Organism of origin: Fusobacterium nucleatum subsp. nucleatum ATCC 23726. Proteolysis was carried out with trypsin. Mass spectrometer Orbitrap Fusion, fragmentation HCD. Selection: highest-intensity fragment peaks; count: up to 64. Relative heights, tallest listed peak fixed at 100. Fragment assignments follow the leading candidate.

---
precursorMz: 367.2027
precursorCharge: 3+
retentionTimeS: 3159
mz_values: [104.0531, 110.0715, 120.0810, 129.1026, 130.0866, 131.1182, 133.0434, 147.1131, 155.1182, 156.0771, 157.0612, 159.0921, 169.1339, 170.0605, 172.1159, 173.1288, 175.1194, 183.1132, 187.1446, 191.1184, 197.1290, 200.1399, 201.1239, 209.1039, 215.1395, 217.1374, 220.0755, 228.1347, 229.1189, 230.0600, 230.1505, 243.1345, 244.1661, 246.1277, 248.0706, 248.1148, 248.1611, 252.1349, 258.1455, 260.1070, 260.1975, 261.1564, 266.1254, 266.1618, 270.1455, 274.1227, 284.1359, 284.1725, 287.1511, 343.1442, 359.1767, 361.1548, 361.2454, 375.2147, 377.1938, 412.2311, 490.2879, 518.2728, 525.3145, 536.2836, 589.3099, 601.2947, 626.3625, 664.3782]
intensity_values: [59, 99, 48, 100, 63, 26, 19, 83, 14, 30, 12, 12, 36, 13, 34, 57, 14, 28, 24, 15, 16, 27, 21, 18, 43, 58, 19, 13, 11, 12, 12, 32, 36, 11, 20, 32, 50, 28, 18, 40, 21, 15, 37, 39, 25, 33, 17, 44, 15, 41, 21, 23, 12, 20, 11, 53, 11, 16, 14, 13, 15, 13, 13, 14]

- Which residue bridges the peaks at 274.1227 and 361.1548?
  The gap amounts to 87.0321; the matching residue is serine (S) at residue mass 87.0320.

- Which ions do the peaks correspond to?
    147.1131 y1 +K
  284.1725 y2 +H
  412.2311 y4 +GA
  525.3145 y5 +I
  626.3625 y6 +T
  274.1227 b2 +LC(cam)
  361.1548 b3 +S
  129.1026 y1-H2O
  130.0866 y1-NH3
  266.1618 y2-H2O
  343.1442 b3-H2O
  246.1277 a2
  266.1254 GAH internal
  110.0715 imm. H
  133.0434 imm. C(cam)

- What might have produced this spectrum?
    LC(cam)SITIGAHK [99%]

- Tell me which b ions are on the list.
  b2 and b3.

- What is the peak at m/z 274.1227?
  Ion: b2. m/z: 274.1227. Corresponds to the first 2 residues (LC), charge 1+.

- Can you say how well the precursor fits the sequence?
  The calculated value is m/z 367.2025, and the resulting error is +0.6 ppm.

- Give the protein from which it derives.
  Uncharacterized protein (HMPREF0397_0383, D5RAZ8), residues 44 to 53.